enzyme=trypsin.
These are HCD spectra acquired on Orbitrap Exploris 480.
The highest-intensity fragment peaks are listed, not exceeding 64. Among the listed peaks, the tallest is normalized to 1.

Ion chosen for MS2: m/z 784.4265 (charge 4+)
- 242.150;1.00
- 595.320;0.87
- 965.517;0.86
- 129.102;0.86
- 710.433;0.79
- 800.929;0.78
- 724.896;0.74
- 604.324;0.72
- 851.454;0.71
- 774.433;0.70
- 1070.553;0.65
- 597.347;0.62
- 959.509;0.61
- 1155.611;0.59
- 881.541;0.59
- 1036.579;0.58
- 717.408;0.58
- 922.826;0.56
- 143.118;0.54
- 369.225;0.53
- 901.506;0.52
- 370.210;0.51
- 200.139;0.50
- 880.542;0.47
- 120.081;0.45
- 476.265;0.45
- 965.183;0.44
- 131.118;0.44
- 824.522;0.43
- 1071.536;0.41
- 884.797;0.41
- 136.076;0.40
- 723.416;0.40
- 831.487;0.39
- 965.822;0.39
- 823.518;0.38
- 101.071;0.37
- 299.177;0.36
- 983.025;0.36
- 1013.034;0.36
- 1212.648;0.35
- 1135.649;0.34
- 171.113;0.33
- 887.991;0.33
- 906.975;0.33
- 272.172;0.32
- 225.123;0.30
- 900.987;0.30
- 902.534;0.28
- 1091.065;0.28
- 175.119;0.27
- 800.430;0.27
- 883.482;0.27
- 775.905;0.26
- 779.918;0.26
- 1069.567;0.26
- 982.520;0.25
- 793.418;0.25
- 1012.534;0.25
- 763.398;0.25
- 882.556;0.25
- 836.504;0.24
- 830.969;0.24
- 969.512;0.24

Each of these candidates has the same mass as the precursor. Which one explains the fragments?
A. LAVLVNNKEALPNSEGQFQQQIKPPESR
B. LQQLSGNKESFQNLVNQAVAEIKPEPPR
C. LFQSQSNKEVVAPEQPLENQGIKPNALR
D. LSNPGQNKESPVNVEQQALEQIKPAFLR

Best fit: B

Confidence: 90%
Fragment matches: imm Q 101.071, imm F 120.081, y1 175.119, b2-17 225.123, b2 242.150, y2 272.172, y3 369.225, b3 370.210, y5 595.320, y6 723.416, y13(2+) 724.896, y14(2+) 774.433, precursor-18(4+) 779.918, y15(2+) 830.969, y7 836.504, y24(3+) 884.797, y16(2+) 887.991, b25(3+) 922.826, y26(3+) 965.183, y26(3+) isotope 965.517, y9 1036.579, y10 1135.649
Further peaks fit a co-eluting peptide: RIQQALLGLDSDESVKKNSFAILQGLMR (4+, m/z 783.44): y4 476.265, b5 597.347, y5 604.324, b6 710.433, y6 717.408, b7 823.518, b8 880.542